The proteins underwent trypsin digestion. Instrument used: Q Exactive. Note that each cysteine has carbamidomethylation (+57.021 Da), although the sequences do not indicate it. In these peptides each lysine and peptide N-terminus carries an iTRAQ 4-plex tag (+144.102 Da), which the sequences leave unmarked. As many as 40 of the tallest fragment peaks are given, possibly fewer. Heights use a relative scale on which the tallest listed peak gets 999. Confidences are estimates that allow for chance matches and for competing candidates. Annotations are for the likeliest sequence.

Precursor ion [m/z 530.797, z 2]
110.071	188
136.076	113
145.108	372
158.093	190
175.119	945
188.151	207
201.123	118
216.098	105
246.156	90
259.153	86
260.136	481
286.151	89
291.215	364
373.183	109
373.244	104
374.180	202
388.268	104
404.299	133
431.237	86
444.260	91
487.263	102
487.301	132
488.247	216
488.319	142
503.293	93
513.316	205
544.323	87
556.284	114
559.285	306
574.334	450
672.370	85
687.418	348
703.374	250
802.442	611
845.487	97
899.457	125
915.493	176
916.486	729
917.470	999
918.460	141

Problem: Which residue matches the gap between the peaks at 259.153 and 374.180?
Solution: Delta = 115.027; match: aspartate (D) (residue mass 115.027).

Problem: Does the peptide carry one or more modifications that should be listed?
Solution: No, none to report.

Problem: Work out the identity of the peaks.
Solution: [(175.119, "y1 +R"), (246.156, "y2 +A"), (487.301, "y4 +IQ"), (574.334, "y5 +S"), (687.418, "y6 +L"), (802.442, "y7 +D"), (259.153, "b1 +N"), (374.180, "b2 +D"), (487.263, "b3 +L"), (158.093, "y1-NH3"), (556.284, "b4-H2O"), (145.108, "intact tag")]

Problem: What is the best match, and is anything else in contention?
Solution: NDLSIQAR (prob. 99%)